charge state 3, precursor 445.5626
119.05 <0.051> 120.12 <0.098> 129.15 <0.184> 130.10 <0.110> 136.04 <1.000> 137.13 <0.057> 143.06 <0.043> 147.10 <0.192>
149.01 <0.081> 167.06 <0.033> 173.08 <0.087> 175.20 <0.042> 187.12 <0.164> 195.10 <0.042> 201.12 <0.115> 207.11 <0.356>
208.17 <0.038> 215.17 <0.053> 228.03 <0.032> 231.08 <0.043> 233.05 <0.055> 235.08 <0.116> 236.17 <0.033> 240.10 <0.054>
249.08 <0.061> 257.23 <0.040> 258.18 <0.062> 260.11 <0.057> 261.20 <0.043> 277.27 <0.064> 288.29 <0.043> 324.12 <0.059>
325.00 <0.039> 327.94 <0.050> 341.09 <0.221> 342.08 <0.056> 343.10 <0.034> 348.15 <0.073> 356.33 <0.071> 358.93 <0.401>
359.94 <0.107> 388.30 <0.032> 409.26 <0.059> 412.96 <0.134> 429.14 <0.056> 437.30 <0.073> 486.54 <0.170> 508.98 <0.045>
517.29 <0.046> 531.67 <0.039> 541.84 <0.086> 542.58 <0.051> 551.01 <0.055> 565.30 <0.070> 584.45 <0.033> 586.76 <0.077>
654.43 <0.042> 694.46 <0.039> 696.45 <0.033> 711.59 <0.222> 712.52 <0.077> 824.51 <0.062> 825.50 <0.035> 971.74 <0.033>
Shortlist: {"YAEFIGHEIQK": "very high, 99%"}
Modified residues: none
Formula: C62H91N15O18
Theoretical neutral mass: 1333.6667 Da
Error: -0.5 ppm
Explained intensity: 53%
Bond coverage: 8 of 10
Stretches of unproven order: Y1-A2, I9-Q10
Peak assignments:
y1 +K 147.10
y3 +IQ 388.30
y4 +E 517.29
y5 +H 654.43
y6 +G 711.59
y6++ 356.33
y7 +I 824.51
y7++ 412.96
y8++ +F 486.54
y9++ +E 551.01
b2 +YA 235.08
b6++ 341.09
y1-H2O 129.15
y2-NH3 258.18
y9-H2O++ 541.84
a2 207.11
immonium F 120.12
immonium Y 136.04
y6 M+1 712.52
y7 M+1 825.50

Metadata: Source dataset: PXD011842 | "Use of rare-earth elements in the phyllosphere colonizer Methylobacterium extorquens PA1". Derived from Methylorubrum extorquens PA1. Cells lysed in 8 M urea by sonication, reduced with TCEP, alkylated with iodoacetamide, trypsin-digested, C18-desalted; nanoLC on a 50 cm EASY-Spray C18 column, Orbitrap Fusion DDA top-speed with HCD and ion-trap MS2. Experimental condition: strain: PA1; material: bacterial cells. The enzyme used for digestion was trypsin. Instrument used: Orbitrap Fusion. Fragmentation used: HCD. Fragment masses are of low resolution, good to about 0.5 m/z.